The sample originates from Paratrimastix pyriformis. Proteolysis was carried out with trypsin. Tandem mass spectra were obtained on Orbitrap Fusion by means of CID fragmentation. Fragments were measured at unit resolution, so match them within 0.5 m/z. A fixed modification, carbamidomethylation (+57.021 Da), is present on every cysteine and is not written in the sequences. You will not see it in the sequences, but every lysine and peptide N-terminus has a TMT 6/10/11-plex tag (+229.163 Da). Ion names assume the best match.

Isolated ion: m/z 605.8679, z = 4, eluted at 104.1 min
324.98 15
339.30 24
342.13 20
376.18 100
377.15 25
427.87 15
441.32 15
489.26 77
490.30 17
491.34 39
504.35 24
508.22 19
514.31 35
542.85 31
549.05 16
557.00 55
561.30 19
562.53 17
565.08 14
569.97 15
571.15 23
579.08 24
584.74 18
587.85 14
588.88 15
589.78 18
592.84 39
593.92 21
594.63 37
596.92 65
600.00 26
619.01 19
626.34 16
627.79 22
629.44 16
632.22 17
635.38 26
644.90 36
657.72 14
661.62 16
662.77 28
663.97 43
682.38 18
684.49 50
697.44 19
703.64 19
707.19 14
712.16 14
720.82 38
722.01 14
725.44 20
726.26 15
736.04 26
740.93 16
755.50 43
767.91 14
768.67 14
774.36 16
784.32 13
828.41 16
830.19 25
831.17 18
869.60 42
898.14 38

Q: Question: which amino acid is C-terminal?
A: Lysine [K].

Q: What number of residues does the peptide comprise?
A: Number of residues: 16.

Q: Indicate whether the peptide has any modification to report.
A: No, nothing to report.

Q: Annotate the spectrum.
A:
376.18  y1
489.26  y2
626.34  y3
697.44  y11^2
514.31  b5^2
684.49  b8^2
740.93  b9^2
898.14  b13^2
644.90  b14^3
869.60  b12^2 or y6
377.15  y1 13C
490.30  y2 13C

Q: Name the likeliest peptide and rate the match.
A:
- DLKPDNLLIAADGHLK (0.99)